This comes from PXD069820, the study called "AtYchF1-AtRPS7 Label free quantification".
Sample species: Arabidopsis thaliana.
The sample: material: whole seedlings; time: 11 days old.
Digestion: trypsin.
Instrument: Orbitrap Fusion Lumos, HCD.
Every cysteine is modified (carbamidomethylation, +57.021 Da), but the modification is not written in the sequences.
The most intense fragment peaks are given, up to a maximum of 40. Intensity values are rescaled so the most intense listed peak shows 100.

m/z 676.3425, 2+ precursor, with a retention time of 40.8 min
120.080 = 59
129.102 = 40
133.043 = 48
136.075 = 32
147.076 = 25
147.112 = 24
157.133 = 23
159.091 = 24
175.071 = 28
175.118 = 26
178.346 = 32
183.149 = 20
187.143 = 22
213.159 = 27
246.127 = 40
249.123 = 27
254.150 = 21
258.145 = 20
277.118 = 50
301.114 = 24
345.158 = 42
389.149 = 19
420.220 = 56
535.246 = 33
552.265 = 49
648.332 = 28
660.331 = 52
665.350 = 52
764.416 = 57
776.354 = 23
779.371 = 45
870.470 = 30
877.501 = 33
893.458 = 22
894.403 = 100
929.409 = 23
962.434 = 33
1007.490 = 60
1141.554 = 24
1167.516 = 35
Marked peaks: y1 +K = 147.112, y4 +FEE = 552.265, y5 +I = 665.350, y6 +V = 764.416, y7 +L = 877.501, b2 +SS = 175.071, y1-H2O = 129.102, y2-H2O = 258.145, a2 = 147.076, GNE internal = 301.114, imm F = 120.080
First choice: SSGNELVIFEEK
Confidence: 99%
Competing matches: none
Modifications: none | Chemical formula: C59H94N14O22 | Error: +2.8 ppm | Intensity explained: 29% | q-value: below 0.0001 | Observed mass: 1350.670 Da